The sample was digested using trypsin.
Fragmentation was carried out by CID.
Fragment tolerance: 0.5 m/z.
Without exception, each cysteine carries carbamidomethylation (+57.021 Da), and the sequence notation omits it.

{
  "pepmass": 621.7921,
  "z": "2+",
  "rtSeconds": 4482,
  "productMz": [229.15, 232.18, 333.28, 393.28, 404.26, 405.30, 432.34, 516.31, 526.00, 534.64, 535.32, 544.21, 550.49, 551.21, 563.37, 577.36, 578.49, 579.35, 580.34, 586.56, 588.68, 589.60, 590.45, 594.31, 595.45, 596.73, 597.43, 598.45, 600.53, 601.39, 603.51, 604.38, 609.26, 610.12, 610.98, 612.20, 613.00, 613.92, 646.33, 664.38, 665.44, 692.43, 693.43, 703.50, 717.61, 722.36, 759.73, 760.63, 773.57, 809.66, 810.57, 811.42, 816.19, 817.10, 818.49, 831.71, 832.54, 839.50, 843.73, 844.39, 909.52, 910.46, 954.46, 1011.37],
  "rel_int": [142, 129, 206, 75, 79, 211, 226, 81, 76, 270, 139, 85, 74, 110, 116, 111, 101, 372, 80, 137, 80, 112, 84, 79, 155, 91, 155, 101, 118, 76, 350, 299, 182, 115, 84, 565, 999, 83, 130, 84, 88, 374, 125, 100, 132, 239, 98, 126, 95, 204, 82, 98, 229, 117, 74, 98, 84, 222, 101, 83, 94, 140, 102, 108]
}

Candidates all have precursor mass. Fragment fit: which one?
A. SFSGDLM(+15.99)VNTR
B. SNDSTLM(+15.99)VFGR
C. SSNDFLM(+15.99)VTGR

Best fit: C
Match counts for b and y ions: 2 for A, 5 for B and 15 for C.

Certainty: 99%
Peak annotations: 232.18 y2; 333.28 y3; 432.34 y4; 579.35 y5; 692.43 y6; 839.50 y7; 954.46 y8; 404.26 b4; 551.21 b5; 664.38 b6; 811.42 b7; 910.46 b8; 526.00 y9-H2O++; 646.33 b6-H2O; 613.00 precursor-H2O++; 580.34 y5 isotope; 693.43 y6 isotope